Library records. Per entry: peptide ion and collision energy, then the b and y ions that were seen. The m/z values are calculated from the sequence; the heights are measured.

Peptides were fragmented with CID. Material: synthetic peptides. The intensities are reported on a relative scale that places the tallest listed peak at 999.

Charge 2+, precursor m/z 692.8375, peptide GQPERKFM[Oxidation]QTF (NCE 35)
(267.134,8) [y2] (283.140,3) [b3]
(395.193,28) [y3] (409.199,2) [y6 2+]
(412.183,21) [b4] (422.227,10) [b7 2+]
(487.250,35) [y7 2+] (495.745,22) [b8 2+]
(542.228,45) [y4] (559.774,120) [b9 2+]
(568.284,368) [b5] (600.298,999) [y9 2+]
(610.298,125) [b10 2+] (664.327,8) [y10 2+]
(696.379,12) [b6] (817.391,33) [y6]
(843.447,102) [b7] (973.492,81) [y7]
(990.483,81) [b8] (1102.535,10) [y8]
(1118.541,15) [b9] (1199.588,187) [y9]
(1219.589,1) [b10]

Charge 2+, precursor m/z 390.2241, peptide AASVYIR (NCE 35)
(143.081,217) [b2] (175.119,39) [y1]
(230.114,65) [b3] (288.203,62) [y2]
(319.187,284) [y5 2+] (329.182,126) [b4]
(354.706,18) [y6 2+] (451.266,512) [y3]
(492.245,33) [b5] (550.335,152) [y4]
(605.329,56) [b6] (637.367,999) [y5]
(708.404,14) [y6]

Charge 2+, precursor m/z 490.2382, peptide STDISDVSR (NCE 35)
(175.119,20) [y1] (189.087,178) [b2]
(262.151,100) [y2] (282.143,23) [y5 2+]
(304.114,241) [b3] (338.685,3) [y6 2+]
(361.219,73) [y3] (396.198,147) [y7 2+]
(417.198,383) [b4] (446.722,59) [y8 2+]
(476.246,200) [y4] (504.230,84) [b5]
(563.278,999) [y5] (619.257,40) [b6]
(676.362,239) [y6] (718.325,54) [b7]
(791.389,822) [y7] (805.357,25) [b8]
(892.437,3) [y8]

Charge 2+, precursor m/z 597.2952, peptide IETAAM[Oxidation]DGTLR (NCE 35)
(175.119,33) [y1] (243.134,287) [b2]
(281.153,3) [y5 2+] (288.203,48) [y2]
(344.182,111) [b3] (354.671,20) [y6 2+]
(389.251,92) [y3] (390.189,106) [y7 2+]
(415.219,78) [b4] (446.272,150) [y4]
(476.232,999) [y9 2+] (486.256,160) [b5]
(540.753,117) [y10 2+] (561.299,414) [y5]
(633.291,177) [b6] (708.334,406) [y6]
(748.318,75) [b7] (779.372,514) [y7]
(805.340,64) [b8] (850.409,352) [y8]
(906.387,45) [b9] (951.456,878) [y9]
(1019.471,100) [b10] (1080.499,27) [y10]

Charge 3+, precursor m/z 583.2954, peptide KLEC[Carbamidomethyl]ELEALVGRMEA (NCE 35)
(186.118,2) [b3 2+] (219.098,14) [y2]
(242.186,6) [b2] (282.134,1) [y5 2+]
(331.668,97) [y6 2+] (350.138,26) [y3]
(371.229,21) [b3] (387.197,3) [b6 2+]
(388.210,39) [y7 2+] (423.729,38) [y8 2+]
(451.718,35) [b7 2+] (487.237,198) [b8 2+]
(488.250,93) [y9 2+] (506.239,63) [y4]
(531.260,23) [b4] (543.779,492) [b9 2+]
(544.792,409) [y10 2+] (563.261,999) [y5]
(593.313,317) [b10 2+] (609.313,3) [y11 2+]
(621.824,101) [b11 2+] (660.302,17) [b5]
(662.329,430) [y6] (689.329,5) [y12 2+]
(699.874,144) [b12 2+] (765.394,197) [b13 2+]
(773.386,37) [b6] (775.413,57) [y7]
(810.392,10) [y14 2+] (829.916,848) [b14 2+]
(846.450,26) [y8] (902.429,40) [b7]
(973.466,195) [b8] (975.493,19) [y9]
(1086.550,130) [b9] (1088.577,13) [y10]

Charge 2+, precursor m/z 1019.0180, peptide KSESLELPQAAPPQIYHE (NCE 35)
(285.119,1) [y2] (345.177,8) [b3]
(432.209,5) [b4] (448.183,33) [y3]
(513.256,1) [y9 2+] (542.288,5) [b10 2+]
(545.293,26) [b5] (561.267,18) [y4]
(577.285,2) [y10 2+] (625.812,4) [y11 2+]
(626.333,6) [b12 2+] (674.336,68) [b6]
(682.354,5) [y12 2+] (689.325,10) [y5]
(746.875,4) [y13 2+] (786.378,42) [y6]
(787.420,396) [b7] (795.430,17) [b15 2+]
(803.417,17) [y14 2+] (876.962,10) [b16 2+]
(883.431,999) [y7] (884.472,483) [b8]
(911.455,8) [y16 2+] (945.491,273) [b17 2+]
(954.468,197) [y8] (1012.531,3) [b9]
(1025.505,19) [y9] (1083.568,111) [b10]
(1153.564,14) [y10] (1154.605,687) [b11]
(1250.616,704) [y11] (1251.658,461) [b12]
(1348.711,31) [b13] (1363.700,133) [y12]
(1476.769,42) [b14] (1492.743,42) [y13]
(1589.853,47) [b15] (1605.827,9) [y14]
(1692.859,14) [y15] (1752.917,48) [b16]
(1821.902,2) [y16] (1908.934,6) [y17]

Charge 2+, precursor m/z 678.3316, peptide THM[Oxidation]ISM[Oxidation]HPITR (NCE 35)
(239.114,278) [b2] (276.167,112) [y2]
(386.149,495) [b3] (389.251,78) [y3]
(486.303,999) [y4] (499.233,227) [b4]
(559.278,364) [y9 2+] (586.265,217) [b5]
(591.276,26) [b10 2+] (623.362,623) [y5]
(627.808,170) [y10 2+] (733.301,47) [b6]
(770.398,101) [y6] (857.430,819) [y7]
(870.360,415) [b7] (967.412,91) [b8]
(970.514,518) [y8] (1080.496,102) [b9]
(1117.549,916) [y9] (1181.544,87) [b10]

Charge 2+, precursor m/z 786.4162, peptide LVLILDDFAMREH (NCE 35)
(285.119,26) [y2] (326.244,327) [b3]
(439.328,253) [b4] (441.220,226) [y3]
(453.200,40) [y7 2+] (510.714,30) [y8 2+]
(552.412,94) [b5] (567.256,151) [y9 2+]
(572.261,297) [y4] (623.798,404) [y10 2+]
(643.298,311) [y5] (644.360,96) [b11 2+]
(667.439,102) [b6] (680.340,999) [y11 2+]
(708.881,25) [b12 2+] (729.874,118) [y12 2+]
(790.366,151) [y6] (905.393,584) [y7]
(929.534,29) [b8] (1000.571,72) [b9]
(1020.420,892) [y8] (1131.612,25) [b10]
(1133.504,883) [y9] (1246.589,218) [y10]
(1287.713,192) [b11] (1359.673,112) [y11]
(1416.755,448) [b12] (1458.741,3) [y12]

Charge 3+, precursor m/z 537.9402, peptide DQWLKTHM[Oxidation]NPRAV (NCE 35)
(173.116,1) [y3 2+] (189.123,1) [y2]
(244.093,120) [b2] (336.179,1) [b5 2+]
(345.224,5) [y3] (352.181,19) [y6 2+]
(420.711,38) [y7 2+] (430.172,59) [b3]
(442.277,65) [y4] (455.233,35) [b7 2+]
(471.235,87) [y8 2+] (528.750,61) [b8 2+]
(535.282,3) [y9 2+] (543.256,8) [b4]
(556.320,52) [y5] (585.772,31) [b9 2+]
(591.824,348) [y10 2+] (634.298,3) [b10 2+]
(671.351,4) [b5] (684.864,999) [y11 2+]
(703.356,50) [y6] (712.349,5) [b11 2+]
(747.867,3) [b12 2+] (748.893,51) [y12 2+]
(772.399,8) [b6] (840.414,10) [y7]
(909.458,13) [b7] (941.462,14) [y8]
(1056.493,1) [b8] (1069.557,2) [y9]
(1170.536,1) [b9]

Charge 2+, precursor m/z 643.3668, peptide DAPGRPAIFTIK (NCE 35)
(187.071,4) [b2] (260.197,30) [y2]
(284.124,31) [b3] (333.172,2) [b7 2+]
(341.146,4) [b4] (361.245,21) [y3]
(395.247,2) [y7 2+] (463.248,22) [b9 2+]
(473.298,9) [y8 2+] (497.247,32) [b5]
(501.808,13) [y9 2+] (508.313,87) [y4]
(513.772,52) [b10 2+] (550.335,217) [y10 2+]
(570.314,22) [b11 2+] (585.853,999) [y11 2+]
(594.299,22) [b6] (621.397,98) [y5]
(665.337,14) [b7] (692.434,9) [y6]
(778.421,62) [b8] (789.487,42) [y7]
(925.489,64) [b9] (945.588,4) [y8]
(1002.609,9) [y9] (1026.537,79) [b10]
(1099.662,13) [y10] (1139.621,97) [b11]
(1170.699,1) [y11]

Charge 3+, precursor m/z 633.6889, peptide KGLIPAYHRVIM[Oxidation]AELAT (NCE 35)
(186.124,1) [b2] (191.103,8) [y2]
(299.208,2) [b3] (304.187,6) [y3]
(372.226,1) [b7 2+] (412.292,18) [b4]
(433.229,6) [y4] (440.756,5) [b8 2+]
(504.266,7) [y5] (509.345,2) [b5]
(510.281,6) [y9 2+] (518.806,14) [b9 2+]
(568.340,12) [b10 2+] (580.382,6) [b6]
(624.882,103) [b11 2+] (651.302,5) [y6]
(660.342,2) [y11 2+] (695.861,1) [y12 2+]
(698.400,32) [b12 2+] (733.919,52) [b13 2+]
(743.445,3) [b7] (744.387,10) [y13 2+]
(764.386,2) [y7] (798.440,616) [b14 2+]
(800.929,5) [y14 2+] (854.982,999) [b15 2+]
(857.471,19) [y15 2+] (863.454,4) [y8]
(880.504,3) [b8] (885.982,79) [y16 2+]
(890.501,686) [b16 2+] (1019.555,3) [y9]
(1036.605,1) [b9] (1135.673,1) [b10]
(1156.614,1) [y10] (1248.758,1) [b11]
(1487.767,1) [y13]

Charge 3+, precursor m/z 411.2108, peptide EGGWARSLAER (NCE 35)
(152.584,1) [y2 2+] (175.119,9) [y1]
(187.071,34) [b2] (188.103,41) [y3 2+]
(244.093,105) [b3] (288.161,23) [y5 2+]
(304.162,73) [y2] (329.159,18) [b6 2+]
(366.212,335) [y6 2+] (372.675,2) [b7 2+]
(375.199,999) [y3] (401.730,678) [y7 2+]
(429.217,12) [b8 2+] (430.172,3) [b4]
(464.735,2) [b9 2+] (488.283,54) [y4]
(494.770,69) [y8 2+] (501.209,5) [b5]
(523.281,49) [y9 2+] (529.257,3) [b10 2+]
(551.791,29) [y10 2+] (575.315,69) [y5]
(657.310,5) [b6]